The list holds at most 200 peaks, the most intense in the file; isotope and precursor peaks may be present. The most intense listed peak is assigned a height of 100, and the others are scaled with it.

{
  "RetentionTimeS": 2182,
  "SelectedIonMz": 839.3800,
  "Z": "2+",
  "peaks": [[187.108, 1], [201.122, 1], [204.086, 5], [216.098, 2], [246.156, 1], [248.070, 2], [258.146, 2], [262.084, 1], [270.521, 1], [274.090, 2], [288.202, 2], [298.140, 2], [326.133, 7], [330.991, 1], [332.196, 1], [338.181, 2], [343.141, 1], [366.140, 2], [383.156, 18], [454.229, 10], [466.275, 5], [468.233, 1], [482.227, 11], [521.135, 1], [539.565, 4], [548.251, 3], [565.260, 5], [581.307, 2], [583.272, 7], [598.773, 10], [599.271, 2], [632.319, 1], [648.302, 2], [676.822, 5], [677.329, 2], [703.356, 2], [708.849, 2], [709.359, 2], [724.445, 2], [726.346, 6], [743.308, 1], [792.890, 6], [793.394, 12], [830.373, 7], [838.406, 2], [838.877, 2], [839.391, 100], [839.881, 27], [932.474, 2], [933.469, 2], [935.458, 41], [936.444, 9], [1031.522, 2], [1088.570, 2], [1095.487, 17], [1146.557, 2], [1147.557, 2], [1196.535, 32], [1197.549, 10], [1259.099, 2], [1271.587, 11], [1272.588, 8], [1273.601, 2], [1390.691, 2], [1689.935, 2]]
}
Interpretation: (-17.03)-QDVGVTC(+57.02)PEQDKYR
Estimated confidence: 99%
PTMs: cyclisation to pyroglutamate on the N-terminus and carbamidomethylation on C7; Molecular formula: C70H108N20O26S; Theoretical neutral mass: 1676.7464 Da; Error: -0.6 ppm; Intensity explained: 46%; Protein: Myeloperoxidase (MPO, P05164); Protein's organism: Homo sapiens; Neutral mass: 1676.745 Da
Annotated peaks: int VT at 201.122; int GVT at 258.146; int TC(+57.02) at 262.084; a3 at 298.140; b3 at 326.133; y2 at 338.181; b4 at 383.156; a5 at 454.229; y3 at 466.275; y7^2 at 468.233; b5 at 482.227; y8^2 at 548.251; b6-H2O at 565.260; y4 at 581.307; b6 at 583.272; y9^2 at 598.773; y9^2 iso1 at 599.271; y10^2 at 648.302; y11^2 at 676.822; y11^2 iso1 at 677.329; y5 at 709.359; y12^2 at 726.346; b7 at 743.308; precursor-H2O^2 at 830.373; y7 at 935.458; y8 at 1095.487; y9 at 1196.535

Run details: The sample was taken from Homo sapiens. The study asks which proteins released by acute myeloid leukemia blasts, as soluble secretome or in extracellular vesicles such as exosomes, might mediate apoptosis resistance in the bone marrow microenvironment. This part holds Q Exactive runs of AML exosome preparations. Conditions of this sample: material: exosomes (extracellular vesicles) from AML blasts; clinical group: acute myeloid leukemia; method: LC-MS/MS, Q Exactive. MS/MS fragmentation: HCD.